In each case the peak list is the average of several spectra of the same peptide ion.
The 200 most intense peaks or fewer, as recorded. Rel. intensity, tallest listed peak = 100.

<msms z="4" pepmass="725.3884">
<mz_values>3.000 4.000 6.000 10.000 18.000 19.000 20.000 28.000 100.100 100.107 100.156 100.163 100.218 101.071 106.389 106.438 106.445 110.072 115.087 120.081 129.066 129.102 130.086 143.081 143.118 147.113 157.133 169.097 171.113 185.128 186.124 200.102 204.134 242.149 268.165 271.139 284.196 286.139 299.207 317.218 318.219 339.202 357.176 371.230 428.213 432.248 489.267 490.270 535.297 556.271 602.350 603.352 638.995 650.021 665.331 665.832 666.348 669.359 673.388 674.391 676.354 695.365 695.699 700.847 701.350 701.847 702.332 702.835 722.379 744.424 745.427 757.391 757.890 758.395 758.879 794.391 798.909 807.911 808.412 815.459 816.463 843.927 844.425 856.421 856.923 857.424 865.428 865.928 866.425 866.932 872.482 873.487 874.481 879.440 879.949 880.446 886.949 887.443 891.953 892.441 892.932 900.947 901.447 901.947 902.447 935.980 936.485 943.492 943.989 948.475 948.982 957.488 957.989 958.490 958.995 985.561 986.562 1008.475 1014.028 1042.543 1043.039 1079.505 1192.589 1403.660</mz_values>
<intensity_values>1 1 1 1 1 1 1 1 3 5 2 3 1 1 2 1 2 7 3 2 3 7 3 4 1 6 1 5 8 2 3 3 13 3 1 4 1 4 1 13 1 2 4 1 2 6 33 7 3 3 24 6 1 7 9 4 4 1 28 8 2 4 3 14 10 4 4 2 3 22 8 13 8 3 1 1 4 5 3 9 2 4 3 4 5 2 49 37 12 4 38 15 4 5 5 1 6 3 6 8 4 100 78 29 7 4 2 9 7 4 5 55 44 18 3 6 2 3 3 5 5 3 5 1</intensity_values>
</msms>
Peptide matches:
1. [+43.0058]-GLLAHSDGDVALHALTDALLGAAALGDIGK (0.99)
Mods: carbamylation on the N-terminus | Elemental formula: C126H208N36O42 | Calculated mass: 2897.5247 Da | Intensity explained: 87% | Protein match: 2-C-methyl-D-erythritol 2,4-cyclodiphosphate synthase (ispF, P62617) | Residues: 30-59 | Protein's organism: Escherichia coli | Order not shown by the fragments: G1-H5, S6-V10
Peak assignments:
y_1 147.11
y_2 204.13
y_3 317.22
y_4 432.25
y_5 489.27
y_6 602.35
y_7 673.39
y_8 744.42
y_9 815.46
y_10 872.48
y_11 985.56
b_5 535.30
b_10 1008.48
b_11 1079.51
b_12 1192.59
b_13 2+ 665.33
b_14 2+ 700.85
b_15 2+ 757.39
b_16 2+ 807.91
b_17 2+ 865.43
b_18 2+ 900.95
b_19 2+ 957.49
b_20 2+ 1014.03
b_20 3+ 676.35
b_21 2+ 1042.54
b_21 3+ 695.37
y_1-H2O 129.10
y_1-NH3 130.09
b_16-H2O 2+ 798.91
b_17-H2O 2+ 856.42
b_19-H2O 2+ 948.48
a_2 186.12
a_3 299.21
internal GA-CO 101.07
internal AA-CO 115.09
internal GA 129.07
internal AA 143.08
internal VA-CO 143.12
internal LA-CO 157.13
internal VA 171.11
internal LA 185.13
internal GAA 200.10
internal LGA 242.15
internal GAAA 271.14
internal VAL 284.20
internal DVA 286.14
internal ALGD 357.18
imm. H 110.07
y_3 isotope 318.22
y_5 isotope 490.27
y_6 isotope 603.35
b_13 2+ isotope 665.83
y_7 isotope 674.39
b_21 3+ isotope 695.70
b_14 2+ isotope 701.35
b_14 2+ 2nd isotope 701.85
y_8 isotope 745.43
b_15 2+ isotope 757.89
b_15 2+ 2nd isotope 758.40
b_16 2+ isotope 808.41
y_9 isotope 816.46
b_17-H2O 2+ isotope 856.92
b_17-H2O 2+ 2nd isotope 857.42
b_17 2+ isotope 865.93
b_17 2+ 2nd isotope 866.43
b_17 2+ 3rd isotope 866.93
y_10 isotope 873.49
y_10 2nd isotope 874.48
b_18 2+ isotope 901.45
b_18 2+ 2nd isotope 901.95
b_18 2+ 3rd isotope 902.45
b_19-H2O 2+ isotope 948.98
b_19 2+ isotope 957.99
b_19 2+ 2nd isotope 958.49
b_19 2+ 3rd isotope 959.00
y_11 isotope 986.56
b_21 2+ isotope 1043.04

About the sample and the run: Derived from Escherichia coli. Fragmentation used: HCD.